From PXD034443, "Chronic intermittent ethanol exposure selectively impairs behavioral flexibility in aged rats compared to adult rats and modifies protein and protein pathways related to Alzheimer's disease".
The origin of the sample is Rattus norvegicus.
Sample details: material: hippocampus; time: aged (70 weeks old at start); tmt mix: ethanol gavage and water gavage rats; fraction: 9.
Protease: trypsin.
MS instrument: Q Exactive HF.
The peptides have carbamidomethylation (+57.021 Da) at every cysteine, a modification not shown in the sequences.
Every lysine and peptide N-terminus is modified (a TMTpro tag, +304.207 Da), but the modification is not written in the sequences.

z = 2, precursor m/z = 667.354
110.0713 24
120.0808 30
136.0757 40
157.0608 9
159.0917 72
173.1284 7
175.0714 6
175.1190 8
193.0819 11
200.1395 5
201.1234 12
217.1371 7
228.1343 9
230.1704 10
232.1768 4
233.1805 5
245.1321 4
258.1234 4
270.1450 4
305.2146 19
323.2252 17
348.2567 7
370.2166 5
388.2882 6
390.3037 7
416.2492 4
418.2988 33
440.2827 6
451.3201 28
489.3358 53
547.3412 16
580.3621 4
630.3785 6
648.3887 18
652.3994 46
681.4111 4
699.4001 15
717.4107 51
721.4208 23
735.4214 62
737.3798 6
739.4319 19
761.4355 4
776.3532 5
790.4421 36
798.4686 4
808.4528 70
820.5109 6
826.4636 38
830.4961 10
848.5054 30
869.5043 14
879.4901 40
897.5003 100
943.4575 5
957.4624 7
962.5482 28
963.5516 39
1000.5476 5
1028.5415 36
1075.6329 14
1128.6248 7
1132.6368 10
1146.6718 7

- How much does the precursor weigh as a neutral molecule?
  Using (m/z − 1.00728) × 2, the mass is 1332.693 Da.

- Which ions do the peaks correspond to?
  136.0757,Y immonium
173.1284,internal LS-CO
175.0714,y2-H2O+
193.0819,y2+
201.1234,internal LS
217.1371,internal ML-CO
245.1321,internal ML
305.2146,intact tag
390.3037,a1+
418.2988,b1+
489.3358,b2+
652.3994,b3+
721.4208,b4-H2O+
739.4319,b4+
798.4686,a5+
808.4528,b5-H2O+
826.4636,b5+
869.5043,a6+
879.4901,b6-H2O+
897.5003,b6+
1000.5476,a7+
1028.5415,b7+

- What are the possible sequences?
  LAYSSAMLSS
Match probability: 99%

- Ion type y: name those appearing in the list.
  y2.